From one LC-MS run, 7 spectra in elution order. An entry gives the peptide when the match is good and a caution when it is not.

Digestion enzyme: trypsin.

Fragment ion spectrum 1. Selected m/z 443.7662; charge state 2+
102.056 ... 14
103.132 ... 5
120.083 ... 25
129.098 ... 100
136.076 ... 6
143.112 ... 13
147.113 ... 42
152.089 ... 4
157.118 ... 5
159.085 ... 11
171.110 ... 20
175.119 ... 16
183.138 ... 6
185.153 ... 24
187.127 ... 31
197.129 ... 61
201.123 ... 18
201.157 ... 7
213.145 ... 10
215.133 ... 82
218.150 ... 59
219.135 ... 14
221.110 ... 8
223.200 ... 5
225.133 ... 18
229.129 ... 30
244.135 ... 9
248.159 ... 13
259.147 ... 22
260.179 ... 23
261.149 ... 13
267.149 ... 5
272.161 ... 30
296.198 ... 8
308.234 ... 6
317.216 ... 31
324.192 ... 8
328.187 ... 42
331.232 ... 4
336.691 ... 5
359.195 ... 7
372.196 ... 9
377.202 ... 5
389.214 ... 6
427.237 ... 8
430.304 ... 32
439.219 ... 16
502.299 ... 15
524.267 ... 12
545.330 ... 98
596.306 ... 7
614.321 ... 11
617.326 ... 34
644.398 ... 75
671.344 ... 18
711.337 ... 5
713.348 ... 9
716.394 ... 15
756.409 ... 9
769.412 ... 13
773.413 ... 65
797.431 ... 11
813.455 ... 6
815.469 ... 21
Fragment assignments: 147.113 y1 +K, 218.150 y2 +A, 317.216 y3 +V, 430.304 y4 +L, 545.330 y5 +D, 644.398 y6 +V, 201.123 y2-NH3, 324.192 b3-H2O, 439.219 b4-H2O, 102.056 a1, 328.187 int LVD
Candidate sequences:
  ELVDLVAK	98%
Modified residues: none
Molecular formula: C40H71N9O13
Explained intensity: 32%
Stretches of unproven order: E1-L2

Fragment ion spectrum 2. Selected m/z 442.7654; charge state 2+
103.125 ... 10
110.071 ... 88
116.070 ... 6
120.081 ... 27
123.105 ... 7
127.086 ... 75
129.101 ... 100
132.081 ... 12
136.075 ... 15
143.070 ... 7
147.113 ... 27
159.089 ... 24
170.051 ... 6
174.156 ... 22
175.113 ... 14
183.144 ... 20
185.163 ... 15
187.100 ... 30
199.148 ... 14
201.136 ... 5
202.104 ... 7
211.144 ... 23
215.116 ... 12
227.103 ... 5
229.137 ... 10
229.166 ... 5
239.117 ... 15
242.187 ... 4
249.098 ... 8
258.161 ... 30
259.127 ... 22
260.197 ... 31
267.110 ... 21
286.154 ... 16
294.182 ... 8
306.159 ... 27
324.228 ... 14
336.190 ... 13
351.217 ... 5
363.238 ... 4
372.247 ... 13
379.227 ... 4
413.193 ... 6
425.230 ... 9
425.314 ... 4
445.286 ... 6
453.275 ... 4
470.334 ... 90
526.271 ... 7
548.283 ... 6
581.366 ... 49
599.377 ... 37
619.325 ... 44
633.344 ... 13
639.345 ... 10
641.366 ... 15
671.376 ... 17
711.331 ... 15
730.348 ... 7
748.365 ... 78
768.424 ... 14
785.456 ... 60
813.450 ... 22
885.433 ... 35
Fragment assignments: 147.113 y1 +K, 260.197 y2 +I, 470.334 y4 +PI, 599.377 y5 +E, 785.456 y6 +W, 286.154 b2 +VW, 129.101 y1-H2O, 242.187 y2-H2O, 581.366 y5-H2O, 768.424 y6-NH3, 258.161 a2, 324.228 int PII, 453.275 int EPII
Candidate sequences:
  VWEPIIK	85%
Modified residues: none
Molecular formula: C44H69N9O10
Explained intensity: 35%
Stretches of unproven order: P4-I5

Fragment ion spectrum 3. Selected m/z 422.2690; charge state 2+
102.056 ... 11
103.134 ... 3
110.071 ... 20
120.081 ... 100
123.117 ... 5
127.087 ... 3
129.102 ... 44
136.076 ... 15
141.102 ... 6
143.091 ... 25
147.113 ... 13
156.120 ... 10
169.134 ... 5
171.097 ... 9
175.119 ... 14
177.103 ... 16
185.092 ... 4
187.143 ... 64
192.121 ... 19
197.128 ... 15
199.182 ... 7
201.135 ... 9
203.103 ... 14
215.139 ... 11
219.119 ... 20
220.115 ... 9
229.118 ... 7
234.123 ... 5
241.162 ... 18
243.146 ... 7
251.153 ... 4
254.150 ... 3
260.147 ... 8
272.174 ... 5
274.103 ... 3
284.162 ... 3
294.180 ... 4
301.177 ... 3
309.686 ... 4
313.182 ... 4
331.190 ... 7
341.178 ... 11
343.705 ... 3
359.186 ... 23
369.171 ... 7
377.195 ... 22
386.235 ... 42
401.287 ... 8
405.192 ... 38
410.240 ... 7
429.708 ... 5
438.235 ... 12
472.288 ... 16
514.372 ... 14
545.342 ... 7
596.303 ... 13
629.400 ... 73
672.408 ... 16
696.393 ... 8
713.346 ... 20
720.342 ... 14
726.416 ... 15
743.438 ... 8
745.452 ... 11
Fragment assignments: 175.119 y1 +R, 401.287 y3 +IL, 514.372 y4 +I, 629.400 y5 +D, 215.139 b2 +TL, 197.128 b2-H2O, 187.143 a2
Candidate sequences:
  TLDIILR	50%

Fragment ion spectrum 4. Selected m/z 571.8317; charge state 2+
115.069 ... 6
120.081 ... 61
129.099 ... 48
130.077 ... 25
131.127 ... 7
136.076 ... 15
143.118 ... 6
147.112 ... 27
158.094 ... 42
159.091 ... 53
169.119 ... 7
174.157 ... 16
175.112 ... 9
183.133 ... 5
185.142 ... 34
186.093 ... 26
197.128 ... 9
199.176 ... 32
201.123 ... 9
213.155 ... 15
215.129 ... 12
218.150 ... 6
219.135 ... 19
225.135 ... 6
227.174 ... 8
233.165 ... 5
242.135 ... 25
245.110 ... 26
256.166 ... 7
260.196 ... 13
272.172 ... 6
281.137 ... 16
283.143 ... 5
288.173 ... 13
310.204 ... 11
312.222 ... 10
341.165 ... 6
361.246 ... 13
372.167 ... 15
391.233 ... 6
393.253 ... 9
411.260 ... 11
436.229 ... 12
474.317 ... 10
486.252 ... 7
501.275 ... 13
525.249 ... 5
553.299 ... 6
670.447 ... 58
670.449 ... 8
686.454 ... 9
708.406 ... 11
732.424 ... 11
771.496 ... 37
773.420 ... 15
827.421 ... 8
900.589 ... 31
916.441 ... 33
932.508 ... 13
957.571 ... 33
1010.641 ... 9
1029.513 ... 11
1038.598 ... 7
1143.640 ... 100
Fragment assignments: 147.112 y1 +K, 260.196 y2 +L, 361.246 y3 +T, 670.449 y6 +PVI, 771.496 y7 +T, 957.571 y8 +W, 372.167 b3 +NAW, 158.094 a2, 411.260 int TPVI, 159.091 immonium W
Candidate sequences:
  NAWTPVITLK	90%
Modified residues: none
Molecular formula: C54H87N13O14
Explained intensity: 22%
Stretches of unproven order: N1-A2, P5-I7

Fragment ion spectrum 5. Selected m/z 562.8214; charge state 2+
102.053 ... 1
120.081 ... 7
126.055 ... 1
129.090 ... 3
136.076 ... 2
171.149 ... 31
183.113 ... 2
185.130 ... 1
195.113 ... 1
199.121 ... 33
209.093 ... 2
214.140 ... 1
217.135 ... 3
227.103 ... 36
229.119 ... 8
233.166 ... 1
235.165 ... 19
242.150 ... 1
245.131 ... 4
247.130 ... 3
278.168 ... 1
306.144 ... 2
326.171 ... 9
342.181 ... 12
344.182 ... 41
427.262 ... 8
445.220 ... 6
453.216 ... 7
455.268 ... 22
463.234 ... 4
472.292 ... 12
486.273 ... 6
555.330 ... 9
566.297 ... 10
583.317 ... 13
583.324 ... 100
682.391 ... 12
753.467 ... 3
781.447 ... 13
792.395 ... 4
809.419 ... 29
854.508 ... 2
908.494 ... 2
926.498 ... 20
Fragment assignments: none made
Candidate sequences: no confident match

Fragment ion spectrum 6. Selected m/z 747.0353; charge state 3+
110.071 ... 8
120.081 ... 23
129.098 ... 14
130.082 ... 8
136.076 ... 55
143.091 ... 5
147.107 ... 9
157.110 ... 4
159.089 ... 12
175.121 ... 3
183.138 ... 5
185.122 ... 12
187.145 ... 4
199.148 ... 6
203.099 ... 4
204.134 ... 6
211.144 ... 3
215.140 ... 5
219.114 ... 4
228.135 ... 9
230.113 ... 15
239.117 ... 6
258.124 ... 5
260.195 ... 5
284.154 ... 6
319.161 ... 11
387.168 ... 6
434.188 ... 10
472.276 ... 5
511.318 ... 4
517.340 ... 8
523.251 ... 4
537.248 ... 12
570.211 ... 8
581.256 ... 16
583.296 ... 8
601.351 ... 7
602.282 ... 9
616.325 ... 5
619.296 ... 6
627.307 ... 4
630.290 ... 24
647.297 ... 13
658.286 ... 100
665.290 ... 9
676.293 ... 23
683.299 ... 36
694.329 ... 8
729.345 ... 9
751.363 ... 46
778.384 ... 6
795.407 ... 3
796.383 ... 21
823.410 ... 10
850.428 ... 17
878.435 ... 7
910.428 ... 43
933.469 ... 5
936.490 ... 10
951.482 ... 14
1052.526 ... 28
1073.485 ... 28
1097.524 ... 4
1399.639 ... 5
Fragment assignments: none made
Candidate sequences: unknown

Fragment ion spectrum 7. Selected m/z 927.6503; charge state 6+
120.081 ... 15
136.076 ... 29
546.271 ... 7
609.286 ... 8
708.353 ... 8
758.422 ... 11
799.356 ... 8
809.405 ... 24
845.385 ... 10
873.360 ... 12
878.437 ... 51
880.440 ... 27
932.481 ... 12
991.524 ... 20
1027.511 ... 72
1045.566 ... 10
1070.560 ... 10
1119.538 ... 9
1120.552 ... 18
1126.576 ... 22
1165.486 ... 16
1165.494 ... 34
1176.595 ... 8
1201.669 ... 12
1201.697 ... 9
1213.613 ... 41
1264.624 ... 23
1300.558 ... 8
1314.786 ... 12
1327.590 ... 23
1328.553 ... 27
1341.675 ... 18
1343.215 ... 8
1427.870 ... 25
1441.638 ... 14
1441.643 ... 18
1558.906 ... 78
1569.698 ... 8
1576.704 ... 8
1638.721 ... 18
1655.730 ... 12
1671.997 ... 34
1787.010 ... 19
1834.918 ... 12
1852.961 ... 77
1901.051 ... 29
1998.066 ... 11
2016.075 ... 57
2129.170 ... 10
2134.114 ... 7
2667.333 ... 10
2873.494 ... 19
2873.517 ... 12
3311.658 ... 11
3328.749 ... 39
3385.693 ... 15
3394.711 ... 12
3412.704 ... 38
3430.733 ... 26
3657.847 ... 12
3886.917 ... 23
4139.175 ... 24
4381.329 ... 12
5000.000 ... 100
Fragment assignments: none made
Candidate sequences: unidentified